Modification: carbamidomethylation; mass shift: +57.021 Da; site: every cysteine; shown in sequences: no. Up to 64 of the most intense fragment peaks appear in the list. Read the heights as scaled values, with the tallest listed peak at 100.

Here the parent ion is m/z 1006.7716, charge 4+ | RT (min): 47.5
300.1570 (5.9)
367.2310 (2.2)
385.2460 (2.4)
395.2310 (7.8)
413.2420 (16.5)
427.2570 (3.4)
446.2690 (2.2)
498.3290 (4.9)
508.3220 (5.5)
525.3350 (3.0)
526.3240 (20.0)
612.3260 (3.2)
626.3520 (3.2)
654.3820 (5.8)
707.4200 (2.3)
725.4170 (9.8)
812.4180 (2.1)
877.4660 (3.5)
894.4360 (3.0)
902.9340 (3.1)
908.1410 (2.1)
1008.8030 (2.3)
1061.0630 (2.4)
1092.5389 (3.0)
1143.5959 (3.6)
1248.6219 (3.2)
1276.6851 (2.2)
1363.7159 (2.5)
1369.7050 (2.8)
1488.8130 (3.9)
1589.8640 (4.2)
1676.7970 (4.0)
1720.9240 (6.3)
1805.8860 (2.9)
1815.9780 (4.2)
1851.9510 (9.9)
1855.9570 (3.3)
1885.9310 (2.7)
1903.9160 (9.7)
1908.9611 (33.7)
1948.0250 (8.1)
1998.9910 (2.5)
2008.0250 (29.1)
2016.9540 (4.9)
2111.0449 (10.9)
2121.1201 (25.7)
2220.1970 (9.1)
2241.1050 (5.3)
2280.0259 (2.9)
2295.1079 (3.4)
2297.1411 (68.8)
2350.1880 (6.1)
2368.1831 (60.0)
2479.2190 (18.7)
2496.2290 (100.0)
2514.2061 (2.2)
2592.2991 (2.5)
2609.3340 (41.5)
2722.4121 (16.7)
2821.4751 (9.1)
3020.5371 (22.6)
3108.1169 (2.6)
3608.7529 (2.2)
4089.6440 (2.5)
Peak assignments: 1488.81 -> y12, 1589.86 -> y13 +T, 1720.92 -> y14 +M, 1851.95 -> y15 +M, 1908.96 -> y16 +G, 2008.03 -> y17 +V, 2121.12 -> y18 +I, 1061.06 -> y18++, 2220.20 -> y19 +V, 1369.71 -> y23++, 1676.80 -> b15, 902.93 -> b16++ +Q, 1903.92 -> b17 +V, 1885.93 -> b17-H2O, 1998.99 -> b18-H2O, 300.16 -> internal TPT
Suggested sequence: DLIDDLKSELSGNFEQVIVGMMTPTVLYDVQELRR
Probability correct: 90%
Modified residues: none | Molecular formula: C176H287N45O58S2 | Calculated mass: 4023.0333 Da | Matched intensity: 23% | Cleavages seen: 10 of 34 | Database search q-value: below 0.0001 | Protein match: Annexin A4 (ANXA4, P09525) | Residues: 63-97 | Taxon: Homo sapiens | Residues whose order the peaks leave open: D1-G12, N13-E15, P24-R35

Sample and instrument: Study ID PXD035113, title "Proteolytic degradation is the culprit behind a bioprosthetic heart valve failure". The biological source of the sample is Homo sapiens. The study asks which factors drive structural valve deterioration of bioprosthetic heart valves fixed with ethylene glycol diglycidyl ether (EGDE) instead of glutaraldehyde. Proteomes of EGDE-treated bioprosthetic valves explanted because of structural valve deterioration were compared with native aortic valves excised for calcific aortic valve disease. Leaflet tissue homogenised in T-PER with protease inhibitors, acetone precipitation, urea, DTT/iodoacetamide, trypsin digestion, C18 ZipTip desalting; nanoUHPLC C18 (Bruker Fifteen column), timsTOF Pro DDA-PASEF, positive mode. Protein digestion was performed with trypsin.